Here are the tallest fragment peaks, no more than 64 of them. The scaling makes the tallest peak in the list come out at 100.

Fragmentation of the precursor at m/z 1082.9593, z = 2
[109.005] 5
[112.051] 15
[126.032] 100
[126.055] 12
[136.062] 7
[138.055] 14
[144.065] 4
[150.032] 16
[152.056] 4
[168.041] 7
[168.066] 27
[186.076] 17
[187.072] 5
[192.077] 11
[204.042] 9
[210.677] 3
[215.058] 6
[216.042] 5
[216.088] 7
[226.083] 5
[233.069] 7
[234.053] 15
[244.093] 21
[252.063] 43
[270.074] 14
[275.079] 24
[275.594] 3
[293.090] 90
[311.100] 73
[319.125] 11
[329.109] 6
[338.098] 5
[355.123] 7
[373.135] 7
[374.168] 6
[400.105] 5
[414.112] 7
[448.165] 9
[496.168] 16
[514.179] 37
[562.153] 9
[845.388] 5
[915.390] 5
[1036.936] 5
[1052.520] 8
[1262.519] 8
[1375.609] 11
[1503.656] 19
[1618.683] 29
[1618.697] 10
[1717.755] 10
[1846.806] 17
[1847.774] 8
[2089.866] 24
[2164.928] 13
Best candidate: TSGQQEDESKGDIQDVENEG - very likely
Mods: none
Theoretical neutral mass: 2163.9040 Da
Precursor mass error: +0.0 ppm
Cleavages seen: 8 of 19
Neutral mass: 2163.904 Da
Marked peaks:
| m/z | ion |
|---|---|
| 1618.68 | b15 |
| 2089.87 | b19 |
| 1503.66 | b14 |
| 1846.81 | b17 |
| 2164.93 | prec |
| 1375.61 | b13 |
| 319.13 | y3 |
| 1717.76 | b16 |
| 448.17 | y4 |
| 1262.52 | b12 |
| 374.17 | b4 |
| 187.07 | y2-H2O |
| 1036.94 | b19-NH3²⁺ |
| 915.39 | b17-NH3²⁺ |

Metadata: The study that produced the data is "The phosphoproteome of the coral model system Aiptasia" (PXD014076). The sample material stems from Exaiptasia diaphana. Phosphoproteomics of the sea anemone Aiptasia comparing aposymbiotic (symbiont-free) and symbiotic anemones. Urea lysis, FASP trypsin/Lys-C digestion, high pH reversed-phase fractionation, TiO2 phosphopeptide enrichment, nanoLC on C18 with Q Exactive HF (DDA) or Orbitrap Fusion Lumos (DIA). Conditions of this sample: material: whole anemones; extract: TiO2 phosphopeptide enrichment after high pH fractionation. Digestion enzyme: trypsin. The peak lists were processed by MaxQuant, which moves fragments of known charge to their 1+ m/z.